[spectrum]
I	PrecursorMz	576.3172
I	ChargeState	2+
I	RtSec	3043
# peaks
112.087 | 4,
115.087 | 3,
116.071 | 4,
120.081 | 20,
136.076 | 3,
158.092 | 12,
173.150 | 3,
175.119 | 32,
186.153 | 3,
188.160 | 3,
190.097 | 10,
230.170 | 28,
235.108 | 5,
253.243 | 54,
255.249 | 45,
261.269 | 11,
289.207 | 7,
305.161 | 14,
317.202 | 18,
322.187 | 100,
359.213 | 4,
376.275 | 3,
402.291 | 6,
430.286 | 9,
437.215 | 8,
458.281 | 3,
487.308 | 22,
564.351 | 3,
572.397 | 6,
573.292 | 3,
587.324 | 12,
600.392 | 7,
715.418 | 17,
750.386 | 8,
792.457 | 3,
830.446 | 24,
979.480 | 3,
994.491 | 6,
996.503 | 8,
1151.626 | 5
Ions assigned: 112.09 -> immonium R-NH3; 120.08 -> immonium F; 158.09 -> y1-NH3; 175.12 -> y1; 230.17 -> intact tag; 289.21 -> a1; 305.16 -> y2-NH3; 317.20 -> b1; 322.19 -> y2; 402.29 -> a2; 430.29 -> b2; 437.22 -> y3; 487.31 -> b3; 572.40 -> a4; 600.39 -> b4; 715.42 -> b5; 830.45 -> b6; 1151.63 -> precursor
Match: (+229.16)-SLGIDDFR
Match confidence: 0.99
Chemical formula: C48[13C]4H83N12[15N]O16
Theoretical neutral mass: 1150.6185 Da
Precursor error: +1.1 ppm
Protein's organism: Pisum sativum

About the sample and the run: Sample: Lathyrus oleraceus subsp. oleraceus. Recorded for this sample: material: seed protein isolate. Proteins were digested with trypsin. Mass spectrometer: Q Exactive.